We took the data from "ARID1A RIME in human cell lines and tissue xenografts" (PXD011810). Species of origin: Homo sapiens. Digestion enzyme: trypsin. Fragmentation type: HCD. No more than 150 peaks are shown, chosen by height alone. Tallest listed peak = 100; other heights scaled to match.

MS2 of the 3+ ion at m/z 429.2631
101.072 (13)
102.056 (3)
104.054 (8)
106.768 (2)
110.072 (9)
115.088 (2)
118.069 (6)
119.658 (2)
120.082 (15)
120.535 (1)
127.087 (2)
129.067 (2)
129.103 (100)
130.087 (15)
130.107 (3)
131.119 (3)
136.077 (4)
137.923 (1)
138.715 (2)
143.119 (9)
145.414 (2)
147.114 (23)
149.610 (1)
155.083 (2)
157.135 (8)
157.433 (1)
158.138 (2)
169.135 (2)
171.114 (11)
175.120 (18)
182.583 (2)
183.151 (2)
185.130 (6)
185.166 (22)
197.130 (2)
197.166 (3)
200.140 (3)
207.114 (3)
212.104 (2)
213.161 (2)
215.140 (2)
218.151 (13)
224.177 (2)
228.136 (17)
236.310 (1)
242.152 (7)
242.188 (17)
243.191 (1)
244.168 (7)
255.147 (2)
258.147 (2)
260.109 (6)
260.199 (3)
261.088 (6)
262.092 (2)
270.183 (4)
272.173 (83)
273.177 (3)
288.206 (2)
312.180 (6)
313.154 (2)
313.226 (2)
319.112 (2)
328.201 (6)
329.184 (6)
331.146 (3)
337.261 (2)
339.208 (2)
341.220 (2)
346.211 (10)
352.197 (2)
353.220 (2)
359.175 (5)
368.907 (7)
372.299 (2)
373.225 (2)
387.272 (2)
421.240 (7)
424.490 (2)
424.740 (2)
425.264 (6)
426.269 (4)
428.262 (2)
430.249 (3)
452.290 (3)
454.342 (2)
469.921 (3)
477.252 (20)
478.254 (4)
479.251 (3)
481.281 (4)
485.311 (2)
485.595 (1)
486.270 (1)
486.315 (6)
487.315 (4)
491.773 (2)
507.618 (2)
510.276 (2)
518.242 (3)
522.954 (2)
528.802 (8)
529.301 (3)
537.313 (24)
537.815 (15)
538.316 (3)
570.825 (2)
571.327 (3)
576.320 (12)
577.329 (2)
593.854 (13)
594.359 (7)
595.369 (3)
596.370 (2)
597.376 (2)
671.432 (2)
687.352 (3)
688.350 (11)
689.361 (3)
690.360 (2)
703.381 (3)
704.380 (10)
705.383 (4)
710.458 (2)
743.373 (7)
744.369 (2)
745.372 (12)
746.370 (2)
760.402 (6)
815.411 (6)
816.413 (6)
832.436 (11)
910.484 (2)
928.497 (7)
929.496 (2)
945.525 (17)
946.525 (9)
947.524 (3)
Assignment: VLKLQQVMQAK
Certainty: very high
Modifications: none | Precursor error: +6.8 ppm | Explained intensity: 48% | Bonds covered: 10 of 10 | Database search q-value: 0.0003 | From protein: Protein polybromo-1 (PBRM1, Q86U86) | Residues: 473-483
Ion assignments: y1 (147.114), y2 (218.151), y3 (346.211), y4 (477.252), y5 (576.320), y6 (704.380), y7 (832.436), y8 (945.525), y9²⁺ (537.313), y10²⁺ (593.854), b2 (213.161), b4 (454.342), b6 (710.458), y1-H2O (129.103), y1-NH3 (130.087), y2-H2O (200.140), y3-H2O (328.201), y3-NH3 (329.184), y6-NH3 (687.352), y7-NH3 (815.411), y8-NH3 (928.497), y9-NH3²⁺ (528.802), a2 (185.166), internal MQA (331.146), internal QVM (359.175), immonium Q (101.072), immonium M (104.054), y1-H2O M+1 (130.107), y4 M+1 (478.254), y9-NH3²⁺ M+1 (529.301), y9²⁺ M+1 (537.815), y9²⁺ M+2 (538.316), y5 M+1 (577.329), y10²⁺ M+1 (594.359), y6 M+1 (705.383), y7-NH3 M+1 (816.413), y8-NH3 M+1 (929.496), y8 M+1 (946.525), y8 M+2 (947.524)